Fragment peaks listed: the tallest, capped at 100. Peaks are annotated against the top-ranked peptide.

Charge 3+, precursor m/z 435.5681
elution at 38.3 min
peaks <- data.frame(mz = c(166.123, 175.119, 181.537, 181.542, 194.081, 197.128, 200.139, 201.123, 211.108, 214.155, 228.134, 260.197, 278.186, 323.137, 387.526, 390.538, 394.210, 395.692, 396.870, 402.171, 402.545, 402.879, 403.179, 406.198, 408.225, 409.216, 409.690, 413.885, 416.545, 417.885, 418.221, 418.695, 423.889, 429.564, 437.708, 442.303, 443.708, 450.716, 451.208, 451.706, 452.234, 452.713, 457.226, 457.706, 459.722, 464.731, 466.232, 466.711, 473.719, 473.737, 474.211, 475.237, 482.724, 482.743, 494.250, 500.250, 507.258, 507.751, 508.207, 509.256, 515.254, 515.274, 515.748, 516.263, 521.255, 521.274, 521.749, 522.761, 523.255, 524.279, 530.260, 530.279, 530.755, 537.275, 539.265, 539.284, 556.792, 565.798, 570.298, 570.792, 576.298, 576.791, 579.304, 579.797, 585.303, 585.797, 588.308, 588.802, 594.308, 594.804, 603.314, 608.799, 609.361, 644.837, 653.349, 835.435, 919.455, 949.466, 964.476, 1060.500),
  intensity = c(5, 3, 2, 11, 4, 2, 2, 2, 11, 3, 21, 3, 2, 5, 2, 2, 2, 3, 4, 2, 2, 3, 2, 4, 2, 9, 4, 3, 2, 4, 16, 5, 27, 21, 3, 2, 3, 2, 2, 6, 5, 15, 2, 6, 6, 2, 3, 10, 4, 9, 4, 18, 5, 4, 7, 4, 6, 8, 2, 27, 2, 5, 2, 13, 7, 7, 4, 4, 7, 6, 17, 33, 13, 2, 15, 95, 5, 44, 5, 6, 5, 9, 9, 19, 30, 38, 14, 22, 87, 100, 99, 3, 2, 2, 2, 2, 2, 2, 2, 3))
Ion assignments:
260.197  y2
964.476  y8
482.743  y8++
539.284  y9++
603.314  y10++
402.545  y10+++
228.134  b2
508.207  b4
323.137  b5++
466.711  b8++
523.255  b9++
579.797  b10++
442.303  y4-H2O
473.737  y8-H2O++
530.279  y9-H2O++
594.308  y10-H2O++
594.804  y10-NH3++
211.108  b2-NH3
457.706  b8-H2O++
570.792  b10-H2O++
200.139  a2
429.564  precursor-H2O+++
201.123  int. IS
402.879  y10+++ iso1
Possible sequences:
- VQIEHISSLIK plus a calcium ion in place of two protons (+37.947 Da), site not determined [high]
Protein: 26S proteasome non-ATPase regulatory subunit 11 (PSMD11, O00231)
Species: Homo sapiens
Measured neutral mass: 1303.682 Da

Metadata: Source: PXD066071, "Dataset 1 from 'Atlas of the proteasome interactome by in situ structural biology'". The sample was obtained from Homo sapiens. Sample details: treatment: in situ SDA crosslinking with UV; fraction: SEC fraction 9. The enzyme used for digestion was trypsin. The spectra were recorded on Orbitrap Eclipse.